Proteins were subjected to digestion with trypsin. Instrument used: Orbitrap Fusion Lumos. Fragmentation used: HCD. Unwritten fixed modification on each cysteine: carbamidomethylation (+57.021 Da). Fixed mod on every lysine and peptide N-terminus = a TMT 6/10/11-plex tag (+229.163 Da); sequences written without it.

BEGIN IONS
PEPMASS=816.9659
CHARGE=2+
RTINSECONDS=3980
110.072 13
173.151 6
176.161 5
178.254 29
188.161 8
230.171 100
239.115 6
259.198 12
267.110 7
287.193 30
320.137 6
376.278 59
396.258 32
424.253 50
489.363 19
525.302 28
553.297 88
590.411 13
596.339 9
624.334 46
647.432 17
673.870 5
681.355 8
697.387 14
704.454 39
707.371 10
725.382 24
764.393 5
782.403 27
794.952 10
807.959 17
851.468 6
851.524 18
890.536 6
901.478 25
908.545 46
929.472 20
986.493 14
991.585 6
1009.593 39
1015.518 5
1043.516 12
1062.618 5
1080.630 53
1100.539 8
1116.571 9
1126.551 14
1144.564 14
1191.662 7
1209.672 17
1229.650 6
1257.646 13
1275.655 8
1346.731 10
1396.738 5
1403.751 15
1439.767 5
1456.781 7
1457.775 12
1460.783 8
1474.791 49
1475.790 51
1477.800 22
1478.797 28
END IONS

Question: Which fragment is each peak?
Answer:
m/z 376.278: y1 +K
m/z 489.363: y2 +L
m/z 590.411: y3 +T
m/z 647.432: y4 +G
m/z 704.454: y5 +G
m/z 851.524: y6 +F
m/z 908.545: y7 +G
m/z 1009.593: y8 +T
m/z 1080.630: y9 +A
m/z 1209.672: y10 +E
m/z 1346.731: y11 +H
m/z 673.870: y11++
m/z 287.193: b1 +G
m/z 424.253: b2 +H
m/z 553.297: b3 +E
m/z 624.334: b4 +A
m/z 725.382: b5 +T
m/z 782.403: b6 +G
m/z 929.472: b7 +F
m/z 986.493: b8 +G
m/z 1043.516: b9 +G
m/z 1144.564: b10 +T
m/z 1257.646: b11 +L
m/z 890.536: y7-H2O
m/z 991.585: y8-H2O
m/z 1062.618: y9-H2O
m/z 1191.662: y10-H2O
m/z 596.339: y10-H2O++
m/z 707.371: b5-H2O
m/z 764.393: b6-H2O
m/z 1126.551: b10-H2O
m/z 259.198: a1
m/z 396.258: a2
m/z 525.302: a3
m/z 697.387: a5
m/z 901.478: a7
m/z 1015.518: a9
m/z 1116.571: a10
m/z 1229.650: a11
m/z 807.959: precursor-H2O++
m/z 239.115: internal HE-CO
m/z 267.110: internal HE
m/z 110.072: imm H
m/z 230.171: cleaved tag

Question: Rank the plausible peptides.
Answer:
  GHEATGFGGTLK: 99%